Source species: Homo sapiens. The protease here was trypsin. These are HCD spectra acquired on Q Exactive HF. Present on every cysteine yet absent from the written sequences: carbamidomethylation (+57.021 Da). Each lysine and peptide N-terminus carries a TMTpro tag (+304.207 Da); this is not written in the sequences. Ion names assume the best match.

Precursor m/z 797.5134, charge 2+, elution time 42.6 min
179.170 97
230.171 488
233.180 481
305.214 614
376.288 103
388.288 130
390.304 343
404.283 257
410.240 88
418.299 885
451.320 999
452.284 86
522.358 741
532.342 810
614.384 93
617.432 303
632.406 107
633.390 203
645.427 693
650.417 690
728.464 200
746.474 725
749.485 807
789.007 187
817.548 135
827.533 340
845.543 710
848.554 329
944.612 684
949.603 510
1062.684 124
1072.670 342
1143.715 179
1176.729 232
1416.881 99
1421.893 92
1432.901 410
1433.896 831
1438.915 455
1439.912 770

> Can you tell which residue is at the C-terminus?
Lysine, symbol K.

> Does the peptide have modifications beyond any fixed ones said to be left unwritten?
No, nothing to report.

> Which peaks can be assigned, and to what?
- y1+, 451.32
- y2+, 522.36
- y3+, 650.42
- y4+, 749.49
- y5+, 848.55
- y6+, 949.60
- y7+, 1062.68
- y8+, 1176.73
- b1+, 418.30
- b2+, 532.34
- b3+, 645.43
- b4+, 746.47
- b5+, 845.54
- b6+, 944.61
- b7+, 1072.67
- b8+, 1143.72
- y3-H2O+, 632.41
- y3-NH3+, 633.39
- b4-H2O+, 728.46
- b5-H2O+, 827.53
- a1+, 390.30
- a3+, 617.43
- a5+, 817.55
- parent-NH3++, 789.01
- intact tag, 305.21

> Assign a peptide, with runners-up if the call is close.
LNITVVQAK
Confidence: 99%

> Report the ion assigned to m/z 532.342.
At m/z 532.342: b2+, corresponding to the first 2 residues (LN), charge 1+.

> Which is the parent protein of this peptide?
Toll-interacting protein (TOLLIP, Q9H0E2), residues 55 to 63.